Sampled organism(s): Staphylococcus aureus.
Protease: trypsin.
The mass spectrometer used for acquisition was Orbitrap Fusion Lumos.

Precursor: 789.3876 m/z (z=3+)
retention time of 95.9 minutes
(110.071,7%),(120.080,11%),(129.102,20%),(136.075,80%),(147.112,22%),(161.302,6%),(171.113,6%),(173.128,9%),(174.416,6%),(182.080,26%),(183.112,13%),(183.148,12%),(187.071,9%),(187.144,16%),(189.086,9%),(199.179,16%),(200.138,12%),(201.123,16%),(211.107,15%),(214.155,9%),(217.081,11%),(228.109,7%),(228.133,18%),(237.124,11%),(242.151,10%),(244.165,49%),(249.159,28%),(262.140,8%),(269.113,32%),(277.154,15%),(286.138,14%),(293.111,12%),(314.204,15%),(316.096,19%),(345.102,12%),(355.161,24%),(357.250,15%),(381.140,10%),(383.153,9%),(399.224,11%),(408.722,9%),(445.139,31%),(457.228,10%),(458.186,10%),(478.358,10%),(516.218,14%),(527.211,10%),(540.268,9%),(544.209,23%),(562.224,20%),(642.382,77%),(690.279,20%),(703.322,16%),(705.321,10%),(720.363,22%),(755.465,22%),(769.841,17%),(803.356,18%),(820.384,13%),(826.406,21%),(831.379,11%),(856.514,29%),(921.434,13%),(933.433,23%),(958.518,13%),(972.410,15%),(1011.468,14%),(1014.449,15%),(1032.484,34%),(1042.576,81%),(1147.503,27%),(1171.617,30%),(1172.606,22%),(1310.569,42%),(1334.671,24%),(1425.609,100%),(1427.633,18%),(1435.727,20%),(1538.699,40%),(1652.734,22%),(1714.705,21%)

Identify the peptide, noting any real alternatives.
{"EGM[Oxidation]EVQIQTYEGETIGVELPK": "very strong"}

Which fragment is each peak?
- y1-H2O, 129.102
- immonium Y, 136.075
- y1, 147.112
- b2, 187.071
- y2, 244.165
- internal-GVE, 286.138
- b3-H2O, 316.096
- y3, 357.250
- internal-IGVE, 399.224
- b4-H2O, 445.139
- b5-H2O, 544.209
- b5, 562.224
- y6, 642.382
- b6, 690.279
- y7, 755.465
- b7, 803.356
- y8, 856.514
- b9-H2O, 1014.449
- y10, 1042.576
- y11, 1171.617
- y12, 1334.671
- y13, 1435.727

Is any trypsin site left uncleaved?
None.

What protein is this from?
Elongation factor P (efp, P64038), residues 107 to 127.

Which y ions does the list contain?
y1, y2, y3, y6, y7, y8, y10, y11, y12 and y13.